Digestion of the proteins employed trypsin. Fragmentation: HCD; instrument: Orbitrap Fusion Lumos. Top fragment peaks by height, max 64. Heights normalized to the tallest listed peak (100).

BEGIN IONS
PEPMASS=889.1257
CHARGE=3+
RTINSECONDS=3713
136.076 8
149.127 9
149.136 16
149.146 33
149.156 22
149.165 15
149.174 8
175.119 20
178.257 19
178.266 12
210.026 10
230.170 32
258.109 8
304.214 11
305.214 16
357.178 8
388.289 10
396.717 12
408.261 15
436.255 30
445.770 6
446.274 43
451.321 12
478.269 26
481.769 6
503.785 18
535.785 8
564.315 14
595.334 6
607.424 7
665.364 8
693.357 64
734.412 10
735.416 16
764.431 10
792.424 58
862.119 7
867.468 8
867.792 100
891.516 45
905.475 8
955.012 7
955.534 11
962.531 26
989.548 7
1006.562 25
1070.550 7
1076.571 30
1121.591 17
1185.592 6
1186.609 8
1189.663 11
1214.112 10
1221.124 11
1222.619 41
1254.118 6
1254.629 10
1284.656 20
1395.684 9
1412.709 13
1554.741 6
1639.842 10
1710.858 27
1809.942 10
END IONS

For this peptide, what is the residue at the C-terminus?
Arginine, written R.

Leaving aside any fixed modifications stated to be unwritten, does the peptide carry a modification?
Yes. Mods: a TMTpro tag on the N-terminus, oxidation on M16 and a TMTpro tag on K17.

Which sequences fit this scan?
(+304.21)-MQEVVANLQYDDGSGM(+15.99)K(+304.21)R
Estimated confidence: 0.99
Not ruled out: -

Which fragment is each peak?
867.792 → p-CH4SO+++
693.357 → b3
792.424 → b4
446.274 → y6-CH4SO++
1076.571 → b7
436.255 → b1
962.531 → b6
478.269 → y6++
1006.562 → y7-CH4SO
175.119 → y1
1284.656 → y9-CH4SO
503.785 → y7-CH4SO++
1121.591 → y8-CH4SO
305.214 → whole tag
408.261 → a1
564.315 → b2
1412.709 → y10-CH4SO
955.534 → y6
1189.663 → b8
304.214 → y2++
1639.842 → y12-CH4SO
764.431 → a4
1809.942 → y14-CH4SO
136.076 → imm. Y
535.785 → y7++
665.364 → a3
357.178 → internal-QEV
1070.550 → y7
607.424 → y2
1185.592 → y8

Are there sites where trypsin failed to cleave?
1, on the C-terminal side of K17.

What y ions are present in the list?
y1, y2, y6, y7 and y8.

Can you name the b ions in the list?
b1, b2, b3, b4, b6, b7 and b8.

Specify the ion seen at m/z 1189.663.
The identity of the m/z 1189.663 peak is b8: the first 8 residues (MQEVVANL), charge 1+.